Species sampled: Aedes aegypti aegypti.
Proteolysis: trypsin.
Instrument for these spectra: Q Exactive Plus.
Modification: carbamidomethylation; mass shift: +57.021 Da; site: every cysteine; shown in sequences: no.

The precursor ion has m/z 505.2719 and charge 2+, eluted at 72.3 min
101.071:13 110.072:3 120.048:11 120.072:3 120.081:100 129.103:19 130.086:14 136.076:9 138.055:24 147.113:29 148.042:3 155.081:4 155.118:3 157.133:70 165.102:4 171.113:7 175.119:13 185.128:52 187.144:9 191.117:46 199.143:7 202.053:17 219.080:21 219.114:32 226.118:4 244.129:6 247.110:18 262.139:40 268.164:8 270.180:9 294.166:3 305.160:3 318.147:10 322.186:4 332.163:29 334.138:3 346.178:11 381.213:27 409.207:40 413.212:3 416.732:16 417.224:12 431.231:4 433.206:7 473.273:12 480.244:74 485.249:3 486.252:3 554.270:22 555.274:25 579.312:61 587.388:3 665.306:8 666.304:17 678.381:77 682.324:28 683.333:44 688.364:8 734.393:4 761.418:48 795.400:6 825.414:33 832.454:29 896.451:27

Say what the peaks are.
y1+ +K	147.113
y2+ +D	262.139
y3+ +F	409.207
y4+ +A	480.244
y5+ +V	579.312
y6+ +V	678.381
y7+ +M(+15.99)	825.414
y7++	413.212
y8+ +A	896.451
b2+ +LA	185.128
b3+ +M(+15.99)	332.163
b4+ +V	431.231
y1-H2O+	129.103
y1-NH3+	130.086
y2-H2O+	244.129
y7-CH4SO+	761.418
y7-CH4SO++	381.213
y8-CH4SO+	832.454
b3-CH4SO+	268.164
a2+	157.133
precursor-CH4SO++	473.273
internal-VA	171.113
internal-AF-CO	191.117
internal-VV	199.143
internal-AM(+15.99)	219.080
internal-AF	219.114
internal-M(+15.99)V	247.110
internal-VVA	270.180
internal-AM(+15.99)V	318.147
internal-AFD	334.138
internal-M(+15.99)VV	346.178
internal-VAFD	433.206
F immonium	120.081

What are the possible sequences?
LAM(+15.99)VVAFDK
Certainty: secure, 99%